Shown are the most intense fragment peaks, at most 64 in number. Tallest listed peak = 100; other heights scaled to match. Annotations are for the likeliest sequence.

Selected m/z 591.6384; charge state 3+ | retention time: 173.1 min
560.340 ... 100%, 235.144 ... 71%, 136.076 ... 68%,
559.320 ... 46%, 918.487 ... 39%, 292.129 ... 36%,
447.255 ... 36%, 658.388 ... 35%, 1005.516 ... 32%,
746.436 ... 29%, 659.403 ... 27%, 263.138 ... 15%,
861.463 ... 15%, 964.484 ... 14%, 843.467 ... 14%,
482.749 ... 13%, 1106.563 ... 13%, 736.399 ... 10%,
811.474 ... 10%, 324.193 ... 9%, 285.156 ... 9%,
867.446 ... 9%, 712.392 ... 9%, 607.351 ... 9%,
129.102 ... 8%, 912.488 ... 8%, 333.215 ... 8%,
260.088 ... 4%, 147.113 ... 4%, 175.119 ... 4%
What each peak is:
* 147.113 = y1
* 333.215 = y3
* 447.255 = y4
* 560.340 = y5
* 659.403 = y6
* 746.436 = y7
* 861.463 = y8
* 918.487 = y9
* 1005.516 = y10
* 1106.563 = y11
* 263.138 = b2
* 129.102 = y1-H2O
* 235.144 = a2
* 260.088 = int(SGD)
* 292.129 = int(SGF)
* 136.076 = imm. Y
First choice: VYSGFLTSGDSVINSVK
Confidence in the match: 0.99
Mods: none
Theoretical neutral mass: 1771.8992 Da
Error: -3.3 ppm
Intensity explained: 72%
Cleavages seen: 11 of 16
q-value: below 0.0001
Neutral mass: 1771.893 Da
Order taken from the database: V1-Y2, S3-L6, S15-V16

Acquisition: The sample is from Pseudomonas putida KT2440. Recorded for this sample: strain: PaW85 (KT2440 isogenic); material: whole cells; genotype: wild type; medium: M9 glucose + casamino acids; time: mid-log phase. Digestion of the proteins employed trypsin. The experiment used LTQ Orbitrap XL as its mass spectrometer.